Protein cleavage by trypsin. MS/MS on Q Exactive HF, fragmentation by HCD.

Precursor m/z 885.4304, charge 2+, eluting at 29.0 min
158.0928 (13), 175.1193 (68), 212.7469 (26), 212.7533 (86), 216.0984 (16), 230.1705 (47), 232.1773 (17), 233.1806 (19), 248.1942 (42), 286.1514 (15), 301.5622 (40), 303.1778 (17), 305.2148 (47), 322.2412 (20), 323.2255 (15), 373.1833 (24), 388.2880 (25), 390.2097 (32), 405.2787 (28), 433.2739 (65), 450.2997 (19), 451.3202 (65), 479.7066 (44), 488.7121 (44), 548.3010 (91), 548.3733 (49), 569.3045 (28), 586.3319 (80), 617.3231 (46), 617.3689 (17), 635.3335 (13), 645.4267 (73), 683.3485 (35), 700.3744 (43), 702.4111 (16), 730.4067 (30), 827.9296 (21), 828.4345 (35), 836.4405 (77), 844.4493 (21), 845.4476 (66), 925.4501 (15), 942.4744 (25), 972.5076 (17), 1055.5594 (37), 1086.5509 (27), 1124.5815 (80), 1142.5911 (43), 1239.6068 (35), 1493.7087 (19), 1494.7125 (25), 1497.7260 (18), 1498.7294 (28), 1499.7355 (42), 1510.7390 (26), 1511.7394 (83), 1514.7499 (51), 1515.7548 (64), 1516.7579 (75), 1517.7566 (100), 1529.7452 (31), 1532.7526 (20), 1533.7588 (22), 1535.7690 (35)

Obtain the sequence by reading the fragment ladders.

Taking the precursor at m/z 885.4304 with its charge of 2+, we get a neutral mass of 1768.846 Da.

y ions, from the C-terminus, starting at water plus a proton (19.018):
y1 175.1193: +156.1015 = R
y2 303.1778: +128.0585 = Q
y3 390.2097: +87.0319 = S
y5 586.3319: +196.1222 = a gap that could be P + V
y6 700.3744: +114.0425 = N
y7 828.4345: +128.0601 = Q
y8 942.4744: +114.0399 = N
y9 1055.5594: +113.0850 = L/I
From the final y ion to the full peptide (MH+): 714.29 = a gap of unknown composition

b ions read from the N-terminal end; the starting point is a proton (1.007):
b1 433.2739: +432.2666 = Q with the terminal +304.21
b2 548.3010: +115.0271 = D

b 548.3010 plus y 1055.5594 differs from the neutral mass plus two protons by 167.00 = S(+79.97)

The steps fix (+304.21)-QDS(+79.97)LNQN<196.1222>SQR, where a mass stands for residues that they leave open. Mass does not tell L from I, so L stands for either.

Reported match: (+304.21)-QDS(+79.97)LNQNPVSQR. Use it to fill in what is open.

Gap 196.1222 -> PV (196.121)
Peptide mass: 1768.843 Da (calculated).

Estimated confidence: 99%
Assignments: 158.0928 [y1-NH3+], 175.1193 [y1+], 286.1514 [y2-NH3+], 303.1778 [y2+], 305.2148 [whole tag], 373.1833 [y3-NH3+], 390.2097 [y3+], 405.2787 [a1+], 433.2739 [b1+], 548.3010 [b2+], 569.3045 [y5-NH3+], 586.3319 [y5+], 617.3231 [b3-H3PO4+], 683.3485 [y6-NH3+], 700.3744 [y6+], 730.4067 [b4-H3PO4+], 828.4345 [y7+], 836.4405 [parent-H3PO4++], 844.4493 [b5-H3PO4+], 925.4501 [y8-NH3+], 942.4744 [y8+], 972.5076 [b6-H3PO4+], 1055.5594 [y9+], 1086.5509 [b7-H3PO4+], 1124.5815 [y10-H3PO4+], 1239.6068 [y11-H3PO4+]